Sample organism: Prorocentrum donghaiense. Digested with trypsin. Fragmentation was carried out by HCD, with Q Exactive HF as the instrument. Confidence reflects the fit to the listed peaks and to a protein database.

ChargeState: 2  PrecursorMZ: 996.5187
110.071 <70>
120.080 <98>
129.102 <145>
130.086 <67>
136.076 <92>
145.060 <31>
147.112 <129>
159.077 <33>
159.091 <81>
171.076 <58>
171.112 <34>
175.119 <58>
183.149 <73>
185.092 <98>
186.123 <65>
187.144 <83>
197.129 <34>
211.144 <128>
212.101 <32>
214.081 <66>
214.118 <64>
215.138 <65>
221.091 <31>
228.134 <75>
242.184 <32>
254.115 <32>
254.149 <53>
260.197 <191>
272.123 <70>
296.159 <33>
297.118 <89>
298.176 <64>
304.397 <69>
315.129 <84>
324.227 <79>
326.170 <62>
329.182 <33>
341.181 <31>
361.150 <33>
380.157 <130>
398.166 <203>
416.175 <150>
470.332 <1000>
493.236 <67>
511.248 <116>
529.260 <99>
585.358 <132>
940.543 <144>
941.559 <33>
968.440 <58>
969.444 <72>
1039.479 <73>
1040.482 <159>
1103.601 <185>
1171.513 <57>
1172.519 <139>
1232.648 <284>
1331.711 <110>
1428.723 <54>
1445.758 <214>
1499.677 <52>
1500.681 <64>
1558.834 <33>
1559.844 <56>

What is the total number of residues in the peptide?
18 residues in total.

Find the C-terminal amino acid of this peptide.
Lysine, K.

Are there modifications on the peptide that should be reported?
No modification to report.

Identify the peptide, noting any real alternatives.
GSSTTINVEYNQLDPLLK
Probability: 99%

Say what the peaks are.
m/z 470.332: y4
m/z 1232.648: y10
m/z 1445.758: y12
m/z 260.197: y2
m/z 1103.601: y9
m/z 416.175: b5-H2O
m/z 129.102: y1-H2O
m/z 940.543: y8
m/z 585.358: y5
m/z 147.112: y1
m/z 211.144: int(PL)
m/z 1331.711: y11
m/z 529.260: b6-H2O
m/z 136.076: immonium Y
m/z 315.129: b4-H2O
m/z 187.144: int(TI-CO)
m/z 324.227: int(PLL)
m/z 228.134: int(IN)
m/z 183.149: int(PL-CO)
m/z 130.086: y1-NH3
m/z 214.081: b3-H2O
m/z 215.138: int(TI)
m/z 186.123: int(NV-CO)
m/z 214.118: int(NV)
m/z 326.170: int(LDP)
m/z 1559.844: y13 isotope
m/z 1428.723: y12-NH3
m/z 197.129: int(TI-H2O)
m/z 1558.834: y13
m/z 329.182: int(TIN)
m/z 242.184: y2-H2O
m/z 145.060: b2